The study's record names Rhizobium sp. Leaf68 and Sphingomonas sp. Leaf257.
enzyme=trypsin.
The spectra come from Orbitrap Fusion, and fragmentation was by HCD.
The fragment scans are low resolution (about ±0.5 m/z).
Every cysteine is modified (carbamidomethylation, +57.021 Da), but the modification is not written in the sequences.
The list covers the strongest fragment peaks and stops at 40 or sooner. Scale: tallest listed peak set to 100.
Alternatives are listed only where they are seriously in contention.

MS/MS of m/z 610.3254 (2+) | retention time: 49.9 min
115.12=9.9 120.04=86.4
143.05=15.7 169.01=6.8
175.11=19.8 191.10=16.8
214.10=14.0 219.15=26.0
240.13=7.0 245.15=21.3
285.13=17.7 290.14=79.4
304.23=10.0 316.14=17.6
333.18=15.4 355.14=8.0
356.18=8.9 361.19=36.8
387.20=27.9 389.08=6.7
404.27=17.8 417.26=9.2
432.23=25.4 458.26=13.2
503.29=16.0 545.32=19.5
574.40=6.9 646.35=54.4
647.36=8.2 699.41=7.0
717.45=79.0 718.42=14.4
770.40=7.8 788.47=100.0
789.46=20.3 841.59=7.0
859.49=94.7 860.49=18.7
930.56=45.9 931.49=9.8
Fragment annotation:
mz,ion
175.11,y1 +R
304.23,y2 +E
417.26,y3 +L
545.32,y4 +Q
646.35,y5 +T
717.45,y6 +A
788.47,y7 +A
859.49,y8 +A
930.56,y9 +A
143.05,b2 +AA
290.14,b3 +F
361.19,b4 +A
432.23,b5 +A
503.29,b6 +A
574.40,b7 +A
699.41,y6-H2O
770.40,y7-H2O
841.59,y8-H2O
115.12,a2
333.18,a4
404.27,a5
120.04,imm. F
647.36,y5 isotope
718.42,y6 isotope
789.46,y7 isotope
860.49,y8 isotope
931.49,y9 isotope
Possible sequences:
* AAFAAAATQLER, confident, 99%
Modified residues: none
Molecular formula: C53H86N16O17
Theoretical neutral mass: 1218.6357 Da
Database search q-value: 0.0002
Source protein: Histidinol-phosphate aminotransferase (hisC, A0ABU5LQZ7)